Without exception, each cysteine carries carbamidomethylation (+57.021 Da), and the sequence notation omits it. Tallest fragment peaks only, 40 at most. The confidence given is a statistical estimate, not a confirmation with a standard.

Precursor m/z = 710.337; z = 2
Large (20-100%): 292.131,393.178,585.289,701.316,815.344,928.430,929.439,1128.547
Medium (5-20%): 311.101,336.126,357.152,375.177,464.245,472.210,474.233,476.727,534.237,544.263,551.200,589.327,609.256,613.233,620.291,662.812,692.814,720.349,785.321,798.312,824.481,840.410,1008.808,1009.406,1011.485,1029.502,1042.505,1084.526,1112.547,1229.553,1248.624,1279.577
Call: YQTVIDDICHR - 0.99
Cleavages seen: 7 of 10
Protein: Squalene synthase (Fdft1, P53798)
Protein positions: 139-149
Annotation:
815.344: y6
585.289: y4
1128.547: y9
928.430: y7
393.178: b3
292.131: b2
474.233: b4-H2O
620.291: y10-NH3(2+)
472.210: y3
720.349: b6
798.312: y6-NH3

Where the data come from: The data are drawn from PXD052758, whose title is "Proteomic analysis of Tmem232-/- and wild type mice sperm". Source organism: Mus musculus. Conditions of this sample: material: sperm from caudal epididymis; time: 8 weeks old; multiplexed genotypes: Tmem232 knockout and wild type. Digestion of the proteins employed trypsin. Source instrument: timsTOF Pro. Charge deconvolution was applied to those fragments whose charge was readable.